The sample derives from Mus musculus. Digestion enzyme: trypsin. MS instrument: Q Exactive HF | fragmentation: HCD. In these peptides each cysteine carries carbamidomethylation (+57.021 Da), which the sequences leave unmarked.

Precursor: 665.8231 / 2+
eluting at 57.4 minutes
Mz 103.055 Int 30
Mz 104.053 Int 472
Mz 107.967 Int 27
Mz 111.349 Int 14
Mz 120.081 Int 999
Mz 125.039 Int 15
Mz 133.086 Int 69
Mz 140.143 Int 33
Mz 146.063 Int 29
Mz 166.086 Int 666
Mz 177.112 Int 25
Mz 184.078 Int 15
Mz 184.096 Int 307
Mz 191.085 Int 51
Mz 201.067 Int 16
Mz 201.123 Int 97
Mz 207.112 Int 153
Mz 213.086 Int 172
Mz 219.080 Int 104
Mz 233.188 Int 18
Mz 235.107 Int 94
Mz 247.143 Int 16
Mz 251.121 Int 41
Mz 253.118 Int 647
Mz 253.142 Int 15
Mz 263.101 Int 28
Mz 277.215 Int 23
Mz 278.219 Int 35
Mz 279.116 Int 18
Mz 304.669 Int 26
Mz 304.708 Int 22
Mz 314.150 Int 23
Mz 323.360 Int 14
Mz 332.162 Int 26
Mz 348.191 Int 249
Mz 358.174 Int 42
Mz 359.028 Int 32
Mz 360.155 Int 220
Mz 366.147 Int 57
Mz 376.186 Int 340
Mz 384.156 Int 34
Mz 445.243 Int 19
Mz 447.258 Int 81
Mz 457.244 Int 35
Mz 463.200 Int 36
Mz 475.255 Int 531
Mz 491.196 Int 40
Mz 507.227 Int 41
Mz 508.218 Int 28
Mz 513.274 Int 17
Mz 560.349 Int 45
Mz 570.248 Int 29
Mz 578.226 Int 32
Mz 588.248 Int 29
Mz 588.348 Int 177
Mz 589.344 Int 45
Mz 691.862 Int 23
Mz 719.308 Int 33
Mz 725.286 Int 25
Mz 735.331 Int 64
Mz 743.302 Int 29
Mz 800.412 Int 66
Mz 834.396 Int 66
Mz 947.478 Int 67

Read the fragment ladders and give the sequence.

With a charge of 2+, the precursor at m/z 665.8231 amounts to 1329.632 Da as a neutral molecule.

y fragments, read from the C-terminus, starting with one water and one proton (19.018):
y1 166.086: +147.068 = F
y2 253.118: +87.032 = S
y3 384.156: +131.038 = M
y ion 743.302: +359.146 = a stretch that the mass alone does not identify
Gap between the last y ion and the whole peptide (MH+): 587.34 = a stretch that the mass alone does not identify

b ions, from the N-terminus, starting at a proton (1.007):
b ion 376.186: +375.179 = a stretch that the mass alone does not identify
b ion 475.255: +99.069 = V
b ion 588.348: +113.093 = L/I
b ion 800.412: +212.064 = tentatively D + P, order unknown
b ion 947.478: +147.066 = F
From the last b ion to the whole peptide (MH+ - H2O): 365.15 = a stretch that the mass alone does not identify

That gives [375.179 Da]VL[212.064 Da]FMSF; these steps do not settle the rest. Read L as L or I.

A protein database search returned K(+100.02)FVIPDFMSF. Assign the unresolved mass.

375.179: K(+100.02)F, 375.179 by calculation
212.064: PD, 212.080 by calculation
Calculated mass 1329.632 Da; observed 1329.632 Da.

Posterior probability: 0.90
Matched peaks:
mz,ion
166.086,y1
253.118,y2
384.156,y3
743.302,y6
376.186,b2
475.255,b3
588.348,b4
800.412,b6
947.478,b7
235.107,y2-H2O
366.147,y3-H2O
725.286,y6-H2O
358.174,b2-H2O
457.244,b3-H2O
201.123,a1
348.191,a2
447.258,a3
191.085,internal MS-CO
201.067,internal MS-H2O
213.086,internal PD
219.080,internal MS
247.143,internal FV
251.121,internal FM-CO
263.101,internal DF
279.116,internal FM
360.155,internal PDF
491.196,internal PDFM
578.226,internal PDFMS
104.053,M immonium
120.081,F immonium